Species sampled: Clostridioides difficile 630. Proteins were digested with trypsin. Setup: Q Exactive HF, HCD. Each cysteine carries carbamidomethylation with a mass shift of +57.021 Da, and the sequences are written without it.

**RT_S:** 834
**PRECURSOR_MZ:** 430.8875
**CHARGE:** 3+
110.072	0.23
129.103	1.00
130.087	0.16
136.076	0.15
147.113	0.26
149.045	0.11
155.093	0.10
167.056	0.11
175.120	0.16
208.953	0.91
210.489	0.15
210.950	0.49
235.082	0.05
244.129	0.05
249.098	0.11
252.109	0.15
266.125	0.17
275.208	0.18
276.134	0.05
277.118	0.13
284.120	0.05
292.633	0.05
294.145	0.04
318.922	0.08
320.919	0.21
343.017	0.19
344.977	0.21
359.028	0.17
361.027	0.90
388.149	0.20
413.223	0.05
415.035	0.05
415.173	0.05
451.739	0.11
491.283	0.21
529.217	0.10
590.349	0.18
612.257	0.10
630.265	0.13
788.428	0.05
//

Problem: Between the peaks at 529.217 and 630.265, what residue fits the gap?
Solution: They sit 101.048 apart, and that matches threonine (T) (residue mass 101.048).

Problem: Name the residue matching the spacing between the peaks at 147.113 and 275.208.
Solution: That is a gap of 128.095, so it matches lysine (K) (residue mass 128.095).

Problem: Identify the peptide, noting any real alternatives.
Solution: NHYNTAVTDKK (very high, 99%)

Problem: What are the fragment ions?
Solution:
129.103 y1-H2O+
147.113 y1+
110.072 imm(H)
491.283 y4+
590.349 y5+
275.208 y2+
130.087 y1-NH3+
252.109 b2+
136.076 imm(Y)
630.265 b5+
612.257 b5-H2O+
529.217 b4+
415.173 b3+
235.082 b2-NH3+

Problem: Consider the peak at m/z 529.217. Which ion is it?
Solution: The m/z 529.217 peak is b4+, meaning the first 4 residues (NHYN), charge 1+.

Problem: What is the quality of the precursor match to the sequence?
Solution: +3.3 ppm, based on a calculated m/z of 430.8861.